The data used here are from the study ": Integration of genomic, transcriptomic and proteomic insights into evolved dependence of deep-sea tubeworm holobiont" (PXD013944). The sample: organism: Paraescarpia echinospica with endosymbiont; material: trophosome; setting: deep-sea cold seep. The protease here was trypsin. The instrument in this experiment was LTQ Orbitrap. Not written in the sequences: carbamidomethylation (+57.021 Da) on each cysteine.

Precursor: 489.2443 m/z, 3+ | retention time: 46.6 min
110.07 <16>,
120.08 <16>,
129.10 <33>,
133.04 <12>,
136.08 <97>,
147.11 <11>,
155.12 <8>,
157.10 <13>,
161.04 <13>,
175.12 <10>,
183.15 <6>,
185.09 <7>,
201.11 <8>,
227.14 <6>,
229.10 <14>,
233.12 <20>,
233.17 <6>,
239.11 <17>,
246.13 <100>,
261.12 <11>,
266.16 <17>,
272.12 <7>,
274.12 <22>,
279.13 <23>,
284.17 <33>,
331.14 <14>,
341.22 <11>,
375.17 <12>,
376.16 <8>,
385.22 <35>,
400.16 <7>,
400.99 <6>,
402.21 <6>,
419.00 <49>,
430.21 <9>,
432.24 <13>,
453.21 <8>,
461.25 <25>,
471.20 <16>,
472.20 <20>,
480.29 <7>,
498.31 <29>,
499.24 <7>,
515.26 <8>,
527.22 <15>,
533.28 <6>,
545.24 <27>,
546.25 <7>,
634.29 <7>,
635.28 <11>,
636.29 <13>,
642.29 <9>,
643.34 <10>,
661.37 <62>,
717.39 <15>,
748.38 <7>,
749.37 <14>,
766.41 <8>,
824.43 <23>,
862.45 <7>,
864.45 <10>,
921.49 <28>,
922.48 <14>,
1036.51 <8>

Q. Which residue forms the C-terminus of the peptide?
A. It is lysine (K).

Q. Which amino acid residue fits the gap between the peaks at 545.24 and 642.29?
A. Observed difference: 97.05. Matching residue: proline (P). Residue mass: 97.05.

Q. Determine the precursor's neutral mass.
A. (m/z − 1.00728) × 3 = 1464.711 Da.

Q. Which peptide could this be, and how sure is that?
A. CIGVDPYYLTHK - confident

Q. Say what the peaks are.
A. {"110.07": "immonium H", "129.10": "y1-18", "133.04": "a1", "136.08": "immonium Y", "147.11": "y1", "157.10": "internal GV", "239.11": "internal TH", "246.13": "a2", "261.12": "internal PY", "266.16": "y2-18", "272.12": "internal GVD", "274.12": "b2", "284.17": "y2", "385.22": "y3", "430.21": "b4", "461.25": "y7^2+", "498.31": "y4", "515.26": "internal YLTH", "545.24": "b5", "642.29": "b6", "661.37": "y5", "824.43": "y6", "921.49": "y7", "1036.51": "y8"}

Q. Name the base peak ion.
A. m/z 246.13, ion a2, the first 2 residues (CI), charge 1+, minus CO.

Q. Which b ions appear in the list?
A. b2, b4, b5 and b6.

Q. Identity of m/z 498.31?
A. For m/z 498.31, the assignment is y4: the last 4 residues (LTHK), charge 1+.

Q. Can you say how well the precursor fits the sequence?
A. The error is +2.7 ppm relative to the theoretical m/z of 489.2430.